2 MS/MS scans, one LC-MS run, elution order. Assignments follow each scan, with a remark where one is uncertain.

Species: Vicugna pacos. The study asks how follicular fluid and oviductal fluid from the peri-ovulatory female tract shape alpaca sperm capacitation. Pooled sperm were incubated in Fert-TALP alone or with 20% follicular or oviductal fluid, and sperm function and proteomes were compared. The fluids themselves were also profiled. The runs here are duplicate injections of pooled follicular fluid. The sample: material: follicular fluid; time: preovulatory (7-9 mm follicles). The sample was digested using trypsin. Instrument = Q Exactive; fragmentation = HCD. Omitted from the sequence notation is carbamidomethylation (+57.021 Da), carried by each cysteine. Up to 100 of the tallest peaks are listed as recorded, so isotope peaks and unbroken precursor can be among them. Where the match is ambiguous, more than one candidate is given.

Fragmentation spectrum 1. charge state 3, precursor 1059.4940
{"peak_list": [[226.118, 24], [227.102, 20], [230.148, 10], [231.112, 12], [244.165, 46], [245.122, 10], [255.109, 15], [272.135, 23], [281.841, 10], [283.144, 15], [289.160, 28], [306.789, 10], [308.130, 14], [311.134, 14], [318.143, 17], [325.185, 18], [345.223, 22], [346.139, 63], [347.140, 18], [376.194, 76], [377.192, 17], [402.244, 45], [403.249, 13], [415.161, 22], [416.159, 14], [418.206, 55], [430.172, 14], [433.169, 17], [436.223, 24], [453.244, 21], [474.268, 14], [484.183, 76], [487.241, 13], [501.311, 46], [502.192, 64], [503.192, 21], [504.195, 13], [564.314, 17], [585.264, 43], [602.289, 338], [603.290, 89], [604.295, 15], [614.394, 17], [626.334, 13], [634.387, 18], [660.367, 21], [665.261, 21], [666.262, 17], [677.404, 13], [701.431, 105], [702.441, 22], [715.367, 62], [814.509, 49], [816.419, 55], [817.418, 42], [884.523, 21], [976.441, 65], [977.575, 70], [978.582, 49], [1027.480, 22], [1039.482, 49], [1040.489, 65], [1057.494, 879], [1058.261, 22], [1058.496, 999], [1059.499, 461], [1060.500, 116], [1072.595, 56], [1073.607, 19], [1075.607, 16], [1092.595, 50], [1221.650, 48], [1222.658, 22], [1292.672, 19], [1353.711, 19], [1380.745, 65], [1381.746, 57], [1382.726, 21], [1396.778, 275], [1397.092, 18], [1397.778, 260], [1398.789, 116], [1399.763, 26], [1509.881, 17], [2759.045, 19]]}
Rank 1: VGTKCCTLPESN[Deamidated]RMSCAEDYLSLVLNR as its M+2 isotope (probable, 85%) / VGTKCCTLPESNRMSCAEDYLSLVLNR as its M+3 isotope (unlikely, 5%)
Matched intensity: 11%
Cleavages seen: 10 of 26
Order not shown by the fragments: V1-C16, N26-R27
Identified fragments under the best match: 289.160 (y2+), 402.244 (y3+), 501.311 (y4+), 614.394 (y5+), 701.431 (y6+), 814.509 (y7+), 977.575 (y8+), 1092.595 (y9+), 1221.650 (y10+), 1292.672 (y11+), 272.135 (y2-NH3+), 230.148 (a3+), 403.249 (y3+ 13C), 702.441 (y6+ 13C), 978.582 (y8+ 13C), 1222.658 (y10+ 13C)

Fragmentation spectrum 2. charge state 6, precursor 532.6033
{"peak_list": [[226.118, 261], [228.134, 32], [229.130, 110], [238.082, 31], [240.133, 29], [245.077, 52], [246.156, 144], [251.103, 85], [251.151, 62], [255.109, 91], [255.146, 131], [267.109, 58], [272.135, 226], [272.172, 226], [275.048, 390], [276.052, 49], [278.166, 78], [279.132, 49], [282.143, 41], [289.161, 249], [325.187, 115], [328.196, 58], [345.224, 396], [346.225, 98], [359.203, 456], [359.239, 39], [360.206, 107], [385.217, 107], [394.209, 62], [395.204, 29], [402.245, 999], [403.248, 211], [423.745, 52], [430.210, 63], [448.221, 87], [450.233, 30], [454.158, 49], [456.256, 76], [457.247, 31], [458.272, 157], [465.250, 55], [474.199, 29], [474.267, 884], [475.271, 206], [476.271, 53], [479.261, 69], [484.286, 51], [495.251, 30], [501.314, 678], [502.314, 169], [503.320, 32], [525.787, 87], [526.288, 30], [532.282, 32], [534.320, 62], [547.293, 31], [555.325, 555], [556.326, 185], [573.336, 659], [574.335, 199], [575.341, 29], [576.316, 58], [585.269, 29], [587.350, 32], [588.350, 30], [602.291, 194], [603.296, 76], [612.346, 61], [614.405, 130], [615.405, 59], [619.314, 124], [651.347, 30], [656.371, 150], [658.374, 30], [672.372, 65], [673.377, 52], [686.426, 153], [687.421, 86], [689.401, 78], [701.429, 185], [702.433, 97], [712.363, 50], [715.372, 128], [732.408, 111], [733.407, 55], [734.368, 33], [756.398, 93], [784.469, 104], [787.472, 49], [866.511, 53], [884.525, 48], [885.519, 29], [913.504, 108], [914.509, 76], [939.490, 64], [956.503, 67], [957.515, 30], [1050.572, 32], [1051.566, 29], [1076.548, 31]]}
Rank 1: MSCAEDYLSLVLN[Deamidated]RLCVLHEKTPVSPR as its M+2 isotope (likely, 80%) / MSCAEDYLSLVLNRLCVLHEKTPVSPR as its M+3 isotope (unlikely, 10%)
Identified fragments under the best match: 272.172 (y2+), 359.203 (y3+), 458.272 (y4+), 555.325 (y5+), 278.166 (y5++), 656.371 (y6+), 784.469 (y7+), 913.504 (y8+), 1050.572 (y9+), 525.787 (y9++), 255.146 (y2-NH3+), 385.217 (int LN[Deamidated]R), 395.204 (int HEK), 479.261 (int VLHE), 484.286 (int VLN[Deamidated]R), 360.206 (y3+ 13C), 526.288 (y9++ 13C), 556.326 (y5+ 13C), 914.509 (y8+ 13C)